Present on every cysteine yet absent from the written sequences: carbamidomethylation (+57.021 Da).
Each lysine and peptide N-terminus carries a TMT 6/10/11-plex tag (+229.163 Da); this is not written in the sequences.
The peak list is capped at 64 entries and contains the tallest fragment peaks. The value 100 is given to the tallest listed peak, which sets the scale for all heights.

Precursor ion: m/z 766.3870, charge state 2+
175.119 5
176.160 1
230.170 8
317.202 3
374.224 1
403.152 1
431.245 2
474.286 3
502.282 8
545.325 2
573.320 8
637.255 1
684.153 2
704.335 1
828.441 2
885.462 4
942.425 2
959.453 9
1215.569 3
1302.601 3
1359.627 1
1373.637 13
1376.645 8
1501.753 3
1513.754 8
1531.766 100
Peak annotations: 175.119 [y1], 230.170 [intact tag], 317.202 [b1], 374.224 [b2], 431.245 [b3], 474.286 [a4], 502.282 [b4], 545.325 [a5], 573.320 [b5], 704.335 [y7], 828.441 [b8], 885.462 [b9], 942.425 [y10-NH3], 959.453 [y10], 1215.569 [y14], 1531.766 [p]
Likeliest peptide: SGGAAPSAGPSSSNR
Probability correct: 0.99
Modified residues: only the fixed ones
Elemental formula: C58[13C]4H103N20[15N]O24
Calculated mass: 1530.7589 Da
Precursor mass error: +0.3 ppm
Matched intensity: 79%
Cleavages seen: 8 of 14
Source protein: Grainyhead-like protein 3 homolog (GRHL3, Q8TE85)
Residues: 471-485
Protein's organism: Homo sapiens
Neutral mass: 1530.759 Da

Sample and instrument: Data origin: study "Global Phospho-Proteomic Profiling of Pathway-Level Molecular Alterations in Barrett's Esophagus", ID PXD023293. This one is from Homo sapiens. Cleaved with trypsin. Tandem mass spectra were obtained on Q Exactive HF-X. Multiply charged fragments may be listed at their singly charged m/z, since the data were charge-deconvoluted.